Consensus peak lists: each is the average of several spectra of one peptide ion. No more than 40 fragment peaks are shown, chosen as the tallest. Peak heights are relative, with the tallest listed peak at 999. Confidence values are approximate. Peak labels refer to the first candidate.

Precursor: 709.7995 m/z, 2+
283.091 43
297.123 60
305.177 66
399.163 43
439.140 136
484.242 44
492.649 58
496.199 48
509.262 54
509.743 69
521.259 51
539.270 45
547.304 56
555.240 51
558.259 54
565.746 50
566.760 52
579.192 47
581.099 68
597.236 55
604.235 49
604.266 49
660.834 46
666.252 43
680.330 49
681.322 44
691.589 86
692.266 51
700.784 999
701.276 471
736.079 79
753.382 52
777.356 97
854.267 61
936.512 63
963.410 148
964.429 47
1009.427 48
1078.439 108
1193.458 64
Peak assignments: y3+ at 305.177, b4-NH3+ at 439.140, y5+ at 547.304, y11++ at 597.236, prec-H2O++ at 700.784, prec-NH3++ at 701.276, y7+ at 777.356, b8-H2O+ at 854.267, y9+ at 963.410, y9+ isotope at 964.429, y10+ at 1078.439, y11+ at 1193.458
Potential peptides:
* QPDDGEDDELSAK 0.99
Modified residues: none
Formula: C56H87N15O28
Monoisotopic mass: 1417.5845 Da
Order not fixed by the main ion series: Q1-P2, G5-E6, E9-L10, S11-K13

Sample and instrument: Species: Zea mays. Peptides were fragmented with CID.